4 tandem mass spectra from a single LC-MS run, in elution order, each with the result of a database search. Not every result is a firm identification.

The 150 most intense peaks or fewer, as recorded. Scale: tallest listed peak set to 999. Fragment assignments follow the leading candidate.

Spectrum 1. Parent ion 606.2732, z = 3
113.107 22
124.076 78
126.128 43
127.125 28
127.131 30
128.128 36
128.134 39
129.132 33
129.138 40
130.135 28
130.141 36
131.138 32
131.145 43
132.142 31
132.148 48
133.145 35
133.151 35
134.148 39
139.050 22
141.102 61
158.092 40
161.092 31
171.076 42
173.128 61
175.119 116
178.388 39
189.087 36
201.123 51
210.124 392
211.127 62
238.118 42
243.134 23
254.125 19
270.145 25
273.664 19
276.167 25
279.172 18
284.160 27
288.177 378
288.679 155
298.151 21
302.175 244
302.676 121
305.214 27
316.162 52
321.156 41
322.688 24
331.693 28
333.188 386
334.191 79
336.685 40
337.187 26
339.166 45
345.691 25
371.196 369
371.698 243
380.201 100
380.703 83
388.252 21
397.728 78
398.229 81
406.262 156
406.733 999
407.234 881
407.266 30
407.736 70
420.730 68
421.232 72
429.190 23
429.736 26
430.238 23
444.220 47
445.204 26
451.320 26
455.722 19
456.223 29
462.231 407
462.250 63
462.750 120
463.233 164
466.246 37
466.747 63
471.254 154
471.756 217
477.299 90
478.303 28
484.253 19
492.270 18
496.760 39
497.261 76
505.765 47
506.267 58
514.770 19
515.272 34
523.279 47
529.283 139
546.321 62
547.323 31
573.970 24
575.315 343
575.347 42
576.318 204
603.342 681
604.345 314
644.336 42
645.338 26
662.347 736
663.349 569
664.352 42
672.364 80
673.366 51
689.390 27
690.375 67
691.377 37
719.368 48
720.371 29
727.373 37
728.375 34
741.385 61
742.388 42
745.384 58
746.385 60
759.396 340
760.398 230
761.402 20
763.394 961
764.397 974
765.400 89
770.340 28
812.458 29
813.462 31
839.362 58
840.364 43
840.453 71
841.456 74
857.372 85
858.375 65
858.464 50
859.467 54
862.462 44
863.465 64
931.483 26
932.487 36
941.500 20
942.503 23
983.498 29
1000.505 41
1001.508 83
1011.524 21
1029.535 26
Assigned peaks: reporter ion at 126.128, reporter ion at 127.125, reporter ion at 127.131, reporter ion at 128.128, reporter ion at 128.134, reporter ion at 129.132, reporter ion at 129.138, reporter ion at 130.135, reporter ion at 130.141, reporter ion at 131.138, reporter ion at 131.145, reporter ion at 132.142, reporter ion at 132.148, reporter ion at 133.145, reporter ion at 133.151, reporter ion at 134.148, y_1-NH3 at 158.092, y_1 at 175.119, y_2 at 276.167, internal TSL-H2O at 284.160, internal TSL at 302.175, cleaved tag at 305.214, y_3-NH3 at 316.162, y_3 at 333.188, y_3 13C at 334.191, b_1 at 406.262, b_1 13C at 407.266, y_4-H2O at 444.220, y_4-NH3 at 445.204, y_4 at 462.231, y_4 13C at 463.233, y_9-H3PO4^2 at 466.246, b_2 at 477.299, b_2 13C at 478.303, b_3-H3PO4 at 546.321, b_3-H3PO4 13C at 547.323, y_5 at 575.315, y_5 13C at 576.318, b_4-H3PO4 at 603.342, b_4-H3PO4 13C at 604.345, y_6-H2O at 644.336, y_6-H2O 13C at 645.338, y_6 at 662.347, y_6 13C at 663.349, y_6 13C2 at 664.352, b_5-H3PO4 at 690.375, b_5-H3PO4 13C at 691.377, y_7-H2O at 745.384, y_7 at 763.394, b_5-H2O at 770.340, b_6-H3PO4 at 857.372, b_6-H3PO4 13C at 858.375, y_8 at 862.462, y_9-H3PO4 at 931.483
Leading candidate: (tmtpro)-TAS(ph)GSS(ph)VTSLEGTR, probable
Modified residues: a TMTpro tag on the N-terminus, phosphorylation on S3 and phosphorylation on S6
Monoisotopic mass: 1815.7977 Da
From protein: Protein NDRG1 (Ndrg1, Q62433)

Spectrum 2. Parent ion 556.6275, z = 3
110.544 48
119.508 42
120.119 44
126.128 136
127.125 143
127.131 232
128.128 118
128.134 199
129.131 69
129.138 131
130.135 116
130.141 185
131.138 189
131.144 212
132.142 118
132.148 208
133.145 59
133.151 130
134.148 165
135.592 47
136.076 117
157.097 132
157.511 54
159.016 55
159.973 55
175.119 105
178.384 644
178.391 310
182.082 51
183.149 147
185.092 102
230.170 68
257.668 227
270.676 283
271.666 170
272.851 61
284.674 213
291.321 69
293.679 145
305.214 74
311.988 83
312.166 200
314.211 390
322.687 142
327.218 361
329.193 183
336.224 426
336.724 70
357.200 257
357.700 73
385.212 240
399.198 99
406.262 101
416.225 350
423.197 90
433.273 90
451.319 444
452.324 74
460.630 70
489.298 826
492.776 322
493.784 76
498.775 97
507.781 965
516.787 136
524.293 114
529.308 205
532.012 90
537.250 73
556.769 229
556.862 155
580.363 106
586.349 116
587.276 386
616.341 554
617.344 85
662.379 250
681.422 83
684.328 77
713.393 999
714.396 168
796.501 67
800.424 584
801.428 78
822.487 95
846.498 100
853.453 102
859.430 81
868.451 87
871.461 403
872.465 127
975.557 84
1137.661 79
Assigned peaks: reporter ion at 126.128, reporter ion at 127.125, reporter ion at 127.131, reporter ion at 128.128, reporter ion at 128.134, reporter ion at 129.131, reporter ion at 129.138, reporter ion at 130.135, reporter ion at 130.141, reporter ion at 131.138, reporter ion at 131.144, reporter ion at 132.142, reporter ion at 132.148, reporter ion at 133.145, reporter ion at 133.151, reporter ion at 134.148, internal SP-CO at 157.097, y_1 at 175.119, internal SP at 185.092, cleaved tag at 305.214, y_3-NH3 at 312.166, y_3 at 329.193, y_7^2 at 357.200, y_7^2 13C at 357.700, internal SPSL at 385.212, y_4-NH3 at 399.198, b_1 at 406.262, y_4 at 416.225, b_2-H3PO4 at 489.298, y_10^2 at 492.776, y_5 at 529.308, b_3-H3PO4 at 586.349, b_2 at 587.276, y_6 at 616.341, y_6 13C at 617.344, b_3 at 684.328, y_7 at 713.393, y_7 13C at 714.396, y_8 at 800.424, y_8 13C at 801.428, y_9-H2O at 853.453, b_5 at 868.451, y_9 at 871.461, y_9 13C at 872.465
Leading candidate: (tmtpro)-TT(ph)PLASPSLSPGR, secure
Modified residues: a TMTpro tag on the N-terminus and phosphorylation on T2
Monoisotopic mass: 1666.8616 Da
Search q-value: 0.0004
From protein: Protein ELYS (Ahctf1, Q8CJF7)

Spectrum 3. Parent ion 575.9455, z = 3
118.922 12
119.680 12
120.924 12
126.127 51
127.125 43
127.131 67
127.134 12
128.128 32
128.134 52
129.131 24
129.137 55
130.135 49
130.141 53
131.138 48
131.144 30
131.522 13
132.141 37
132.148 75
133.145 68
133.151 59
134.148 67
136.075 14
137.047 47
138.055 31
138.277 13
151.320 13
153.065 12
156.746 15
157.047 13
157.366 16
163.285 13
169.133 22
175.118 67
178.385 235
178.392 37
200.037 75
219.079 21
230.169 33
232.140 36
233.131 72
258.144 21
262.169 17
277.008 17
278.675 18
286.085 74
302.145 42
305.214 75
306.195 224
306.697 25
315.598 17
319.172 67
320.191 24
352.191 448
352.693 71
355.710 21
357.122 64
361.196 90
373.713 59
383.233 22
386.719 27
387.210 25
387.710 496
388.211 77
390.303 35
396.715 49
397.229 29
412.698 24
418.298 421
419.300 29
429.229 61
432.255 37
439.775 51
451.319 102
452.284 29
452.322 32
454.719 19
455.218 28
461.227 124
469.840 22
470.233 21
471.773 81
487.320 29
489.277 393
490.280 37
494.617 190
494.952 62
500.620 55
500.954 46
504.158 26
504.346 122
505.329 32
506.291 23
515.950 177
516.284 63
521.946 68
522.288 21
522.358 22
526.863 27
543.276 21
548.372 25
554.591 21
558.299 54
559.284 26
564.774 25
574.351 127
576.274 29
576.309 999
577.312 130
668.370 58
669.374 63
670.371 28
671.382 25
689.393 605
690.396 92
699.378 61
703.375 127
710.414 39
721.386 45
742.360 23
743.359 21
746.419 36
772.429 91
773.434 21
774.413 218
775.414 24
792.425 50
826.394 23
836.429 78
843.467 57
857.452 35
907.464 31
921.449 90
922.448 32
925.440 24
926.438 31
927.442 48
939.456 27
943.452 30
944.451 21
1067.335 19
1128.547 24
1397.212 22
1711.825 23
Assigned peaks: reporter ion at 126.127, reporter ion at 127.125, reporter ion at 127.131, reporter ion at 127.134, reporter ion at 128.128, reporter ion at 128.134, reporter ion at 129.131, reporter ion at 129.137, reporter ion at 130.135, reporter ion at 130.141, reporter ion at 131.138, reporter ion at 131.144, reporter ion at 132.141, reporter ion at 132.148, reporter ion at 133.145, reporter ion at 133.151, reporter ion at 134.148, y_1 at 175.118, y_2 at 232.140, internal ISG at 258.144, y_3-NH3 at 302.145, cleaved tag at 305.214, y_3 at 319.172, a_1 at 390.303, b_1 at 418.298, b_1 13C at 419.300, y_4 at 432.255, b_2-H2O at 487.320, y_5 at 489.277, y_5 13C at 490.280, b_2 at 505.329, y_6-H2O at 558.299, y_6-NH3 at 559.284, y_7 at 689.393, y_7 13C at 690.396, b_4-H3PO4 at 721.386, y_8-CH4SO at 772.429, y_8-CH4SO 13C at 773.434, b_5-H3PO4 at 792.425, b_5-CH4SO at 826.394, y_8 at 836.429, y_9-CH4SO at 843.467, y_9 at 907.464, b_6-H3PO4 at 939.456
Leading candidate: (tmtpro)-LSS(ph)M(ox)AM(ox)ISGLSGR, probable
Modified residues: a TMTpro tag on the N-terminus, phosphorylation on S3, oxidation on M4 and oxidation on M6
Monoisotopic mass: 1724.8163 Da
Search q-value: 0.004
From protein: Myosin light chain kinase, smooth muscle (Mylk, Q6PDN3)

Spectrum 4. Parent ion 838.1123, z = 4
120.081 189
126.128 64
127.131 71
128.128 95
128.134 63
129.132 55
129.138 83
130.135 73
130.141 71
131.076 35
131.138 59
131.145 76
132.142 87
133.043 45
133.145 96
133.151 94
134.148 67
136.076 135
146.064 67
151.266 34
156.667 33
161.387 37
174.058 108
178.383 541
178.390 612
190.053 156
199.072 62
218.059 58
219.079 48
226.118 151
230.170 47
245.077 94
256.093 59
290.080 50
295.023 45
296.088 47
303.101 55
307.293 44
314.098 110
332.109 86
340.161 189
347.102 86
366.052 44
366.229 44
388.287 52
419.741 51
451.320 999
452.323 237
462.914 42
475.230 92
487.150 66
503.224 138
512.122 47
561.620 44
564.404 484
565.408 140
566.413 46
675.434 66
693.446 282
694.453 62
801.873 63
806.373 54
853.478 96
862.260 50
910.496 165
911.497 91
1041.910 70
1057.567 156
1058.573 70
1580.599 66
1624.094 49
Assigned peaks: imm. F at 120.081, reporter ion at 126.128, reporter ion at 127.131, reporter ion at 128.128, reporter ion at 128.134, reporter ion at 129.132, reporter ion at 129.138, reporter ion at 130.135, reporter ion at 130.141, reporter ion at 131.138, reporter ion at 131.145, reporter ion at 132.142, imm. C(cam) at 133.043, reporter ion at 133.145, reporter ion at 133.151, reporter ion at 134.148, imm. Y at 136.076, b_1 at 190.053, internal GC(cam) at 218.059, internal SM at 219.079, internal PQ at 226.118, internal ED at 245.077, internal C(cam)E at 290.080, internal EDS-H2O at 314.098, internal EDS at 332.109, internal PQN at 340.161, internal GC(cam)E at 347.102, y_1 at 451.320, y_1 13C at 452.323, internal PQNY at 503.224, y_2 at 564.404, y_2 13C at 565.408, y_2 13C2 at 566.413, y_3-H2O at 675.434, y_3 at 693.446, y_3 13C at 694.453, y_4 at 853.478, y_5 at 910.496, y_5 13C at 911.497, y_6 at 1057.567, y_6 13C at 1058.573
Leading candidate: (ac)-M(ox)EDSMDMDMS(ph)PLRPQNYLFGC(cam)ELK(tmtpro), outside chance or (ac)-MEDSMDMDM(ox)SPLRPQNY(ph)LFGC(cam)ELK(tmtpro), outside chance or (ac)-MEDSMDM(ox)DMSPLRPQNY(ph)LFGC(cam)ELK(tmtpro), outside chance or (ac)-MEDSM(ox)DMDMSPLRPQNY(ph)LFGC(cam)ELK(tmtpro), outside chance
The doubt is over which residue is modified.

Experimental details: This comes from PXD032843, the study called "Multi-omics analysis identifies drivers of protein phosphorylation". Species of origin: Mus musculus. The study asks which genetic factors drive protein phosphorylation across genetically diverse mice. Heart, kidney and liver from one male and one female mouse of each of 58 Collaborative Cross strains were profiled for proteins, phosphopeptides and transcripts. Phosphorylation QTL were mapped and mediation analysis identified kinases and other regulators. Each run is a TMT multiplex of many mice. Sample details: strain: Collaborative Cross strains (mixed in multiplex); material: kidney; treatment: fasted 6 hours; extract: Fe-NTA phosphopeptide enrichment; multiplexed samples: male and female mice of 58 Collaborative Cross strains plus pooled reference. Peptides were generated by digestion with trypsin. Acquired with HCD fragmentation.